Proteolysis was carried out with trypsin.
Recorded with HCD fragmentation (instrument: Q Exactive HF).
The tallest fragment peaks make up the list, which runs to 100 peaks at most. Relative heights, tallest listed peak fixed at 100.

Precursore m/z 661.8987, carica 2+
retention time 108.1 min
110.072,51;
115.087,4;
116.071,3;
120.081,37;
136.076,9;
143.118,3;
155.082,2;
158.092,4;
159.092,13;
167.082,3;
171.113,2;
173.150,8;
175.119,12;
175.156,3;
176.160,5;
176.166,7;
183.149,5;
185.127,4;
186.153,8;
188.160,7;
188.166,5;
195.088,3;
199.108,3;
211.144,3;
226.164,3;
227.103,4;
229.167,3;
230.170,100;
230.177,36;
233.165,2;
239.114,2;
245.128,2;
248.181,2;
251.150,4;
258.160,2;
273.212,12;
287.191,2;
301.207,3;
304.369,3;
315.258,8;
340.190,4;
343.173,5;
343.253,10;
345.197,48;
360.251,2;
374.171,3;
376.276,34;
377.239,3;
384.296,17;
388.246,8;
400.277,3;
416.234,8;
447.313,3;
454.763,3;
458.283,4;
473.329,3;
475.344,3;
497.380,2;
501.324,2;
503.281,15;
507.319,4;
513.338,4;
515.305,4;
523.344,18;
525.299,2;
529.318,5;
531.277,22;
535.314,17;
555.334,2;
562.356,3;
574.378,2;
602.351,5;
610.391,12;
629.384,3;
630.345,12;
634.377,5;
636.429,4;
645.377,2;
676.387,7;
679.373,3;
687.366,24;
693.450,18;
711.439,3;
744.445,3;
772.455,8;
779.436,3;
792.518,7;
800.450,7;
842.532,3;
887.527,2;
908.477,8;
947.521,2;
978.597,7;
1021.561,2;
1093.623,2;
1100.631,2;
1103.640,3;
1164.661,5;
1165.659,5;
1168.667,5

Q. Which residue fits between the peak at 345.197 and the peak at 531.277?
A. For a gap of 186.080, the match is tryptophan (W), with residue mass 186.079.

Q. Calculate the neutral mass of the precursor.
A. Evaluating 2 × (m/z − 1.00728) gives 1321.783 Da.

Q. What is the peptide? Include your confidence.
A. [TMT6plex]-DWVGIFK[TMT6plex] (99%)

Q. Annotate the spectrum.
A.
120.081  immonium F
159.092  immonium W
230.170  cleaved tag
345.197  b1
376.276  y1
388.246  y5-NH3++
503.281  a2
523.344  y2
531.277  b2
602.351  a3
630.345  b3
636.429  y3
687.366  b4
693.450  y4
772.455  a5
792.518  y5
800.450  b5
947.521  b6
978.597  y6

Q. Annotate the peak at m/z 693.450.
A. m/z 693.450 = y4; the last 4 residues (GIFK), charge 1+.